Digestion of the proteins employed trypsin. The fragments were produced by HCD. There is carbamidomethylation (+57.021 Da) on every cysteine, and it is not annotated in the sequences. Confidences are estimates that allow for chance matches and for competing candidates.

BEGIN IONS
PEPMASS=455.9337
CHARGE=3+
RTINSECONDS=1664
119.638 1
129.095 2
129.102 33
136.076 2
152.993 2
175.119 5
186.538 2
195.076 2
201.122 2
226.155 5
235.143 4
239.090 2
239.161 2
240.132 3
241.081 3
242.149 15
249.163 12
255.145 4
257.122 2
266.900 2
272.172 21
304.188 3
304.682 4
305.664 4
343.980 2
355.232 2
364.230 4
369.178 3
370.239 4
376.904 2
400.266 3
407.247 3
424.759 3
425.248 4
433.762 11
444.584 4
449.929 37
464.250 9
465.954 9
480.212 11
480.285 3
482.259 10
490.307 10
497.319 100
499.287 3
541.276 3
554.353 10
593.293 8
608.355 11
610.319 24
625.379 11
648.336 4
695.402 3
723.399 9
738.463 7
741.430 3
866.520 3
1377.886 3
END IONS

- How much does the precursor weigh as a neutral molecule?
  Computed: 1364.779 Da. Method: (m/z − 1.00728) × 3.

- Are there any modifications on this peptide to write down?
  No.

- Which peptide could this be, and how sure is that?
  1. EEKLQLQPKPR: 99%

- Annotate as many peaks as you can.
  175.119 y1, 272.172 y2, 400.266 y3, 497.319 y4, 249.163 y4^2, 625.379 y5, 738.463 y6, 866.520 y7, 433.762 y7^2, 490.307 y8^2, 554.353 y9^2, 255.145 y2-NH3, 608.355 y5-NH3, 304.682 y5-NH3^2, 425.248 y7-NH3^2, 241.081 b2-H2O, 369.178 b3-H2O, 482.259 b4-H2O, 610.319 b5-H2O, 305.664 b5-H2O^2, 723.399 b6-H2O, 449.929 precursor-H2O^3, 226.155 internal PK, 242.149 internal LQ, 355.232 internal LQL, 499.287 internal EKLQ

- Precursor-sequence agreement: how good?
  Calculated m/z: 455.9331; error: +1.2 ppm.

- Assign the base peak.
  The ion observed at m/z 497.319 is y4. It represents the last 4 residues (PKPR), charge 1+.